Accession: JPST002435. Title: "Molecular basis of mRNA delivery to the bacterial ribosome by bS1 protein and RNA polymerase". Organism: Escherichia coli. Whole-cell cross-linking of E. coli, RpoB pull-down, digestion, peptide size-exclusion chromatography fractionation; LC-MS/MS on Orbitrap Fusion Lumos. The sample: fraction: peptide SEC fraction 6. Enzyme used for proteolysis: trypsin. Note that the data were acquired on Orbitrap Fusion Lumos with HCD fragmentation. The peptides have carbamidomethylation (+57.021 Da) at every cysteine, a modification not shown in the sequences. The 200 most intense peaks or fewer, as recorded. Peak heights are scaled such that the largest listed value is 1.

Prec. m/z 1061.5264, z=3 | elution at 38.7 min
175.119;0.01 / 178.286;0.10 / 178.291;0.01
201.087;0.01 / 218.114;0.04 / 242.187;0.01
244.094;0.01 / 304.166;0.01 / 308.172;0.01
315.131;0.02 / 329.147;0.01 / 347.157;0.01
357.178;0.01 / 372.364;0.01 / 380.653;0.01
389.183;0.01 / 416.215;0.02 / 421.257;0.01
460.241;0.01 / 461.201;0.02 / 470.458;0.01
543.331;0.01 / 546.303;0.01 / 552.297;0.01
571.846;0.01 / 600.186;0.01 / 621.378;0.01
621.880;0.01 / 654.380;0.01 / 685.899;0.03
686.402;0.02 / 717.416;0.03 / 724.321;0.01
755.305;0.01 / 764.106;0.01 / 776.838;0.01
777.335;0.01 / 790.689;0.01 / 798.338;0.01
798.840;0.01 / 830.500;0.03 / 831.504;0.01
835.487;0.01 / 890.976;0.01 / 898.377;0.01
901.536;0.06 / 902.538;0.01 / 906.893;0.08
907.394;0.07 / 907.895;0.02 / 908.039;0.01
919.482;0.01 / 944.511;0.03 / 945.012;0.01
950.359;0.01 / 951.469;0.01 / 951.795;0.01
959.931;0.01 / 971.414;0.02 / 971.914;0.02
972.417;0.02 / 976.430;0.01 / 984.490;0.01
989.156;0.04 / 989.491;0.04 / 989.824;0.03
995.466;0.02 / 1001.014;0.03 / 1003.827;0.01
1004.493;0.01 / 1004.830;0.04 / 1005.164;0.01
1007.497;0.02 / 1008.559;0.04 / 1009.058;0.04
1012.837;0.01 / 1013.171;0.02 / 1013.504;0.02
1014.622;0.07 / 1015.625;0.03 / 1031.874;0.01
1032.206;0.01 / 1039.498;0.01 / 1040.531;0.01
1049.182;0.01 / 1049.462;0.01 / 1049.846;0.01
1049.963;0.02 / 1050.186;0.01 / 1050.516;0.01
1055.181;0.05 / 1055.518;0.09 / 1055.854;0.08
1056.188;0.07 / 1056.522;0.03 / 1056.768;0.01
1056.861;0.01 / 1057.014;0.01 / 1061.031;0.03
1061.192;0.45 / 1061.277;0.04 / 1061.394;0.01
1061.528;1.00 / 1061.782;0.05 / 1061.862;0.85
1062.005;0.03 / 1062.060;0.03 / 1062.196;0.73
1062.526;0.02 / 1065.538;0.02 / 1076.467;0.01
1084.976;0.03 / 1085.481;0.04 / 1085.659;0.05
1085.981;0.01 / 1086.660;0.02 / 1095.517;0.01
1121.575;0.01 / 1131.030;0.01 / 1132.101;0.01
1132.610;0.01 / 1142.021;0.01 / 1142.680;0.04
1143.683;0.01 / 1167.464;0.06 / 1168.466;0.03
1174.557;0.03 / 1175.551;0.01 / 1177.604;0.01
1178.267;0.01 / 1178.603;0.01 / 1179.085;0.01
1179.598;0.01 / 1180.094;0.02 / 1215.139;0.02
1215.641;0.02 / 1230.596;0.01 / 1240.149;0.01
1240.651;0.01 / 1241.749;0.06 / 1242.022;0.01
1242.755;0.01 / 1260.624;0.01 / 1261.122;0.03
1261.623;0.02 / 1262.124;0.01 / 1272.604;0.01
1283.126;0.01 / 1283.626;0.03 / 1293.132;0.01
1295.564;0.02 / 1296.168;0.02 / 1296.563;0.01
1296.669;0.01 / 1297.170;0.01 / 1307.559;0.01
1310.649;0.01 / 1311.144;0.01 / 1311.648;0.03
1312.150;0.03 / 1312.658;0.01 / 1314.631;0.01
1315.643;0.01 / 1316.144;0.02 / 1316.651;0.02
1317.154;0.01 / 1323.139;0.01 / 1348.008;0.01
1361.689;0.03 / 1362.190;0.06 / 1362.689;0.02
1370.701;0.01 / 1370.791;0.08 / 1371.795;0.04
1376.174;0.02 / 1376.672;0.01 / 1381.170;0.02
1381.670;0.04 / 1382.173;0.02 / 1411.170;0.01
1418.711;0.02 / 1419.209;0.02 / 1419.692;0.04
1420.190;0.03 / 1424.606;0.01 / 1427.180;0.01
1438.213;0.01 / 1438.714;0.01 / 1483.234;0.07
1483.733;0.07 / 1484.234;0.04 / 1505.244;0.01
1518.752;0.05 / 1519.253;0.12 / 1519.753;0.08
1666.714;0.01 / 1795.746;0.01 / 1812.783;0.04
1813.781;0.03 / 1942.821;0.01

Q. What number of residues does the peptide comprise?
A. 29 residues.

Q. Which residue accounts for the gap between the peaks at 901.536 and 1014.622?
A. gap=113.086; residue=leucine or isoleucine (L/I); residue mass=113.084

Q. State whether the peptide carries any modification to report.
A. The answer is no.

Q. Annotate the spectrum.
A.
y2-NH3 201.087
y2 218.114
internal NE 244.094
internal NEA 315.131
y3-H2O 329.147
y3 347.157
internal AGVE 357.178
internal PYQ 389.183
y4 461.201
b11^2+ 543.331
b12^2+ 571.846
b13^2+ 621.378
b13^2+ M+1 621.880
b14^2+ 685.899
b14^2+ M+1 686.402
b7 717.416
y6 755.305
y13^2+ 776.838
y13^2+ M+1 777.335
b8 830.500
b8 M+1 831.504
y15-NH3^2+ 898.377
b9 901.536
b9 M+1 902.538
y15^2+ 906.893
y15^2+ M+1 907.394
y15^2+ M+2 907.895
b18^2+ 944.511
b18^2+ M+1 945.012
y16^2+ 971.414
y16^2+ M+1 971.914
y16^2+ M+2 972.417
b19^2+ 1008.559
b19^2+ M+1 1009.058
b10 1014.622
b10 M+1 1015.625
y18^2+ 1049.462
y18^2+ M+1 1049.963
parent^3+ 1061.528
parent^3+ M+1 1061.862
parent^3+ M+2 1062.196
parent^3+ M+3 1062.526
y19-NH3^2+ 1076.467
y19^2+ 1084.976
y19^2+ M+1 1085.481
b11 1085.659
y19^2+ M+2 1085.981
b11 M+1 1086.660
b12 1142.680
b12 M+1 1143.683
y10 1167.464
y10 M+1 1168.466
b13 1241.749
b13 M+1 1242.755
y11 1295.564
b24^2+ 1296.168
y11 M+1 1296.563
b24^2+ M+1 1296.669
b24^2+ M+2 1297.170
b25^2+ 1361.689
b25^2+ M+1 1362.190
b25^2+ M+2 1362.689
b14 1370.791
b14 M+1 1371.795
y25-H2O^2+ 1381.170
y25-H2O^2+ M+1 1381.670
y25-H2O^2+ M+2 1382.173
b26^2+ 1418.711
b26^2+ M+1 1419.209
y12 1424.606
b27^2+ 1483.234
b27^2+ M+1 1483.733
b27^2+ M+2 1484.234
b28^2+ 1518.752
b28^2+ M+1 1519.253
b28^2+ M+2 1519.753
y15-NH3 1795.746
y15 1812.783
y15 M+1 1813.781

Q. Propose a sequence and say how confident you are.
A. KTSSLSILAIAGVEPYQEKPGEEYMNEAQ
Conf.: 99%
Alternative assignments: -

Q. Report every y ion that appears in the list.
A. y2, y3, y4, y6, y10, y11, y12, y13, y15, y16, y18 and y19.

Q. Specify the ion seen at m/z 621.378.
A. That's b13^2+ at m/z 621.378, in other words the first 13 residues (KTSSLSILAIAGV), charge 2+.